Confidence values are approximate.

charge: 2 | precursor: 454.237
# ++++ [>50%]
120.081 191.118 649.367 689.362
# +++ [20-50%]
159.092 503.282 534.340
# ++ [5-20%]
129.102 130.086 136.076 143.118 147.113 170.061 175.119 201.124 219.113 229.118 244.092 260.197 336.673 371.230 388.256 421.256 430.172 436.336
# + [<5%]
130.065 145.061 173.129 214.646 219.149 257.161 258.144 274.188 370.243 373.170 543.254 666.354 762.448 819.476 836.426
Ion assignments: 120.081 Imm-F, 129.102 y1-H2O, 130.086 y1-NH3, 147.113 y1, 159.092 Imm-W, 191.118 a2, 219.113 b2, 244.092 internal DQ, 260.197 y2, 336.673 y5-NH3 2+, 370.243 y3-H2O, 371.230 y3-NH3, 388.256 y3, 430.172 internal WDQ, 503.282 y4, 543.254 internal WDQL, 689.362 y5, 836.426 y6
Top hit: AFWDQLK (firm)
Backbone bonds with an ion: 6 of 6 | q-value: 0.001

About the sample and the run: The digestion used trypsin. Acquisition details: instrument Q Exactive HF, fragmentation HCD.